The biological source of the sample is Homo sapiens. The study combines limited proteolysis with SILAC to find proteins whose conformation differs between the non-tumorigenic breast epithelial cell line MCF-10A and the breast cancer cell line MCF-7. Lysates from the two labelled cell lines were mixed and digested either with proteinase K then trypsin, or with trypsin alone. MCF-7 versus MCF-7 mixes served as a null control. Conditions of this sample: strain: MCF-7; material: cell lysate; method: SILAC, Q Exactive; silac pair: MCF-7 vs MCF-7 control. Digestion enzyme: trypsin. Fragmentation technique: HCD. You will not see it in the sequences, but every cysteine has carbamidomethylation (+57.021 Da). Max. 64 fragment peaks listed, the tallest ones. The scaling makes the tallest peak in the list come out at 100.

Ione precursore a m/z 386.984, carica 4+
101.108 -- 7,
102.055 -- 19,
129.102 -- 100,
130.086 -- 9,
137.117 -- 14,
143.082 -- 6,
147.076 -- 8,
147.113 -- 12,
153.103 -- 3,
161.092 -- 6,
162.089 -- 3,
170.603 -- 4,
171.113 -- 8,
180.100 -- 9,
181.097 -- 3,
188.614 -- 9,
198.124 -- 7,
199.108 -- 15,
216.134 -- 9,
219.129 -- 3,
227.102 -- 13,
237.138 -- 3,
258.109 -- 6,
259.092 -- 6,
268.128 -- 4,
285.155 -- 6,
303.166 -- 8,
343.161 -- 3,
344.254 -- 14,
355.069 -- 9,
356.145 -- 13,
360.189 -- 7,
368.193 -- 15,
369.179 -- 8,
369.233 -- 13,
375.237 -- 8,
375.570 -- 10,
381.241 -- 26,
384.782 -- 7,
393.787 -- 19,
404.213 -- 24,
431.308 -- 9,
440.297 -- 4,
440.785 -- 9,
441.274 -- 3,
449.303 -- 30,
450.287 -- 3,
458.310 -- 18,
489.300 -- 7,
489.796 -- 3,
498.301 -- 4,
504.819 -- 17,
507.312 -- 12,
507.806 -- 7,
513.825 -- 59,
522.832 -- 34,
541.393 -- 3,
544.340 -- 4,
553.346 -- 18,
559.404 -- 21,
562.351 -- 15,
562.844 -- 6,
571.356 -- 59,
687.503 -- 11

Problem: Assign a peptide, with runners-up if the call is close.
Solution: KSSTPEEVKKRKK
Certainty: 99%

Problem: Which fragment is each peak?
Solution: 147.11 -> y_1, 431.31 -> y_3, 559.40 -> y_4, 687.50 -> y_5, 344.25 -> y_5^2, 393.79 -> y_6^2, 458.31 -> y_7^2, 522.83 -> y_8^2, 571.36 -> y_9^2, 381.24 -> y_9^3, 216.13 -> b_2, 303.17 -> b_3, 404.21 -> b_4, 129.10 -> y_1-18, 130.09 -> y_1-17, 541.39 -> y_4-18, 449.30 -> y_7-18^2, 513.83 -> y_8-18^2, 562.35 -> y_9-18^2, 562.84 -> y_9-17^2, 198.12 -> b_2-18, 199.11 -> b_2-17, 285.16 -> b_3-18, 143.08 -> b_3-18^2, 101.11 -> a_1, 227.10 -> PE internal, 259.09 -> EE internal, 356.15 -> PEE internal, 102.06 -> imm(E)